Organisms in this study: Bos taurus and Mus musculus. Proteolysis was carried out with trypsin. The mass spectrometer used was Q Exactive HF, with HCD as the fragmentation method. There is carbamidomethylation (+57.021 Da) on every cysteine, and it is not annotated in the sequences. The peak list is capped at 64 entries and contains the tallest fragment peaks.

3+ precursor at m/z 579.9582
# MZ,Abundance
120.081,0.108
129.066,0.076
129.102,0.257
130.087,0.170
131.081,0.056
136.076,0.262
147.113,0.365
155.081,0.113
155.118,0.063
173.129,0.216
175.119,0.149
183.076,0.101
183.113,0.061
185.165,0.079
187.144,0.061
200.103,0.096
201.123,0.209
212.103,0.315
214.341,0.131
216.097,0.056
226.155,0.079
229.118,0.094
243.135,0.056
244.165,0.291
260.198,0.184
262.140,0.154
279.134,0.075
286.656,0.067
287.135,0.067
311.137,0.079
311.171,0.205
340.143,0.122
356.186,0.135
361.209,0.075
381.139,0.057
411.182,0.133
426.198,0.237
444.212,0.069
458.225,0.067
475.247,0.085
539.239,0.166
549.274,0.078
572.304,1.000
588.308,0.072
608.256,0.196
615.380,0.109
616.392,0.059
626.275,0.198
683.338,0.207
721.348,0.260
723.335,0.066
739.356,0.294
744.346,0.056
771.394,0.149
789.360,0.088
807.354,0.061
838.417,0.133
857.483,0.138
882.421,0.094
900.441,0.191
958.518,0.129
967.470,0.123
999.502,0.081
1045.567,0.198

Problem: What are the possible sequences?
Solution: MAHAQSLVEAQPNVDK - very high

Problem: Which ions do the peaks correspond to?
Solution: 129.10 y1-H2O; 130.09 y1-NH3; 147.11 y1; 173.13 int. SL-CO; 183.11 int. SL-H2O; 200.10 int. AQ; 201.12 int. SL; 212.10 int. PN; 216.10 int. QS; 229.12 int. VE; 262.14 y2; 286.66 y5++; 287.14 int. AQS; 311.17 int. PNV; 340.14 b3; 361.21 y3; 411.18 b4; 426.20 int. EAQP; 458.23 y4-NH3; 475.25 y4; 539.24 b5; 572.30 y5; 608.26 b6-H2O; 626.28 b6; 683.34 y6-NH3; 721.35 b7-H2O; 739.36 b7; 771.39 y7; 838.42 b8; 882.42 y8-H2O; 900.44 y8; 967.47 b9; 999.50 y9

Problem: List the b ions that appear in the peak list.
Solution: b3, b4, b5, b6, b7, b8 and b9.

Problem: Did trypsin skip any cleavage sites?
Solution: No site was missed.